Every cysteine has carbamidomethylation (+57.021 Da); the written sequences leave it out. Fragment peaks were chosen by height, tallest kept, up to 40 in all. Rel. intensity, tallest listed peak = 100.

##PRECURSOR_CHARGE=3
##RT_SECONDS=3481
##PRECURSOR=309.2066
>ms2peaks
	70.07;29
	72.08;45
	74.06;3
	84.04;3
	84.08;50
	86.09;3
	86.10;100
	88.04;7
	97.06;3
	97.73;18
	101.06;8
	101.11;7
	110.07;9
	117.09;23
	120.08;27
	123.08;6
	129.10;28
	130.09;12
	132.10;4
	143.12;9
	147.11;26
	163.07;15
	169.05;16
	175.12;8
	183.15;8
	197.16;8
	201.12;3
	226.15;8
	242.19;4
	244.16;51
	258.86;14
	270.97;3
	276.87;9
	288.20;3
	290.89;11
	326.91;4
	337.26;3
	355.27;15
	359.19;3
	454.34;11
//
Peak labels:
147.11 → y1 +K
74.06 → y1++
244.16 → y2 +P
359.19 → y3 +D
242.19 → b2 +KL
355.27 → b3 +I
454.34 → b4 +V
129.10 → y1-H2O
130.09 → y1-NH3
226.15 → y2-H2O
337.26 → b3-H2O
101.11 → a1
70.07 → immonium P
72.08 → immonium V
84.08 → immonium K-NH3
86.10 → immonium L/I
88.04 → immonium D
Sequence: KLIVLDPK [99%]
Calculated mass: 924.6008 Da
Precursor mass error: -3.1 ppm
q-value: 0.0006
Source protein: Calcium/calmodulin-dependent protein kinase type IV (Camk4, P08414)
Position in protein: 275-282
Order taken from the database: K1-L2

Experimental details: Sample organism: Mus musculus. Experimental condition: material: whole brain; genotype: microglia-specific Grb2 knockout (Cx3cr1-Cre Grb2 fl/fl); health: hydrocephalus. The digestion used trypsin. Instrument and fragmentation method: Q Exactive Plus, HCD.